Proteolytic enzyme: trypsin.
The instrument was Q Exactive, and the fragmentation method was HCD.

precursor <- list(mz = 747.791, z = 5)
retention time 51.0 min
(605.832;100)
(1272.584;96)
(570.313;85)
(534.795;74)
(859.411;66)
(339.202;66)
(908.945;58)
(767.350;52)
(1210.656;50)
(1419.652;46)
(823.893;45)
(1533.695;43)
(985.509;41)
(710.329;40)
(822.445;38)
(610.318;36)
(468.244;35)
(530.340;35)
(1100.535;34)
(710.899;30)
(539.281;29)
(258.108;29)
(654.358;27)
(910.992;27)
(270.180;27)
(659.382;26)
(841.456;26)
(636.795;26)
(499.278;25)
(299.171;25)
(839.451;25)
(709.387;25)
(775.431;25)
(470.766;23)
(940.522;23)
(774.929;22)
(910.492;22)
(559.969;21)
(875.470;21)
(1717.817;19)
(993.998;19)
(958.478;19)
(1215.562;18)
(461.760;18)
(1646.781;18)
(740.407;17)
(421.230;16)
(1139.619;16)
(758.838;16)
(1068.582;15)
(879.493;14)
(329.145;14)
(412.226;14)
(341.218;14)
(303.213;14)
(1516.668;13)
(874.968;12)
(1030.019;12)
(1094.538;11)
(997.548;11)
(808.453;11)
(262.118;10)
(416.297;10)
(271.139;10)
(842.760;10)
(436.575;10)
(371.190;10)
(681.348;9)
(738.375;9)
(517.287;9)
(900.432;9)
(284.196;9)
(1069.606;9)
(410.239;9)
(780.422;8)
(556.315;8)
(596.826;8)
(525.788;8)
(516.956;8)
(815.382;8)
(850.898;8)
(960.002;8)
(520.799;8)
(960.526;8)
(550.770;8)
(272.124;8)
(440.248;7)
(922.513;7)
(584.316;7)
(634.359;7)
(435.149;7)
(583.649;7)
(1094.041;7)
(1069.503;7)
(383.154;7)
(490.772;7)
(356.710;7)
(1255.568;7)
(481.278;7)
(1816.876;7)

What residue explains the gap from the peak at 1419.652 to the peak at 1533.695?
The spacing comes out at 114.043. That corresponds to asparagine (N), residue mass 114.043.

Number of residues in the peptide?
The peptide is 34 residues long.

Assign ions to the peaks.
| m/z | ion |
|---|---|
| 605.832 | b12(2+) |
| 1272.584 | y10 |
| 570.313 | b11(2+) |
| 534.795 | b10(2+) |
| 859.411 | y14(2+) |
| 339.202 | internal-PLQ |
| 908.945 | y15(2+) |
| 767.350 | y12(2+) |
| 1210.656 | b12 |
| 1419.652 | y11 |
| 823.893 | y13(2+) |
| 1533.695 | y12 |
| 985.509 | y7 |
| 710.329 | y11(2+) |
| 822.445 | y6 |
| 610.318 | internal-PLQEAA |
| 468.244 | internal-PLQE |
| 530.340 | y4 |
| 1100.535 | y8 |
| 710.899 | b14(2+) |
| 539.281 | internal-PLQEA |
| 258.108 | internal-QE |
| 654.358 | b13(2+) |
| 910.992 | b18(2+) M+1 |
| 270.180 | internal-AVV |
| 659.382 | y5 |
| 841.456 | b7 |
| 636.795 | y10(2+) |
| 499.278 | b9(2+) |
| 299.171 | internal-ALN |
| 839.451 | b16(2+) |
| 775.431 | b15(2+) M+1 |
| 470.766 | b8(2+) |
| 940.522 | b8 |
| 774.929 | b15(2+) |
| 910.492 | b18(2+) |
| 559.969 | b16(3+) |
| 875.470 | b17(2+) M+1 |
| 1717.817 | y14 |
| 993.998 | y17(2+) |
| 958.478 | y16(2+) |
| 1215.562 | y9 |
| 461.760 | b8-H2O(2+) |
| 1646.781 | y13 |
| 740.407 | b6 |
| 421.230 | b7(2+) |
| 1139.619 | b11 |
| 758.838 | y12-NH3(2+) |
| 1068.582 | b10 |
| 329.145 | internal-QEA |
| 412.226 | b7-H2O(2+) |
| 341.218 | internal-AAVV |
| 303.213 | y2 |
| 1516.668 | y12-NH3 |
| 874.968 | b17(2+) |
| 1094.538 | y19(2+) M+1 |
| 997.548 | b9 |
| 262.118 | internal-NF |
| 416.297 | y3 |
| 271.139 | internal-GAAA |
| 436.575 | b13(3+) |
| 371.190 | internal-LQE |
| 517.287 | b15(3+) M+1 |
| 900.432 | y15-NH3(2+) |
| 284.196 | internal-VAL |
| 410.239 | internal-APLQ |
| 596.826 | b12-H2O(2+) |
| 525.788 | b10-H2O(2+) |
| 516.956 | b15(3+) |
| 815.382 | y13-NH3(2+) |
| 850.898 | y14-NH3(2+) |
| 550.770 | y8(2+) |
| 272.124 | internal-EAA |
| 922.513 | b8-H2O |
| 435.149 | internal-FGDD |
| 583.649 | b17(3+) |
| 1094.041 | y19(2+) |
| 1255.568 | y10-NH3 |
| 1816.876 | y15 |

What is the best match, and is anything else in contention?
* KVHDFLTVGAAAPLQEAAVVALNFGDDYYENLKR, very strong, 99%

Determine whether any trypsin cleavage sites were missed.
Missed sites: 2, after K1 and K33.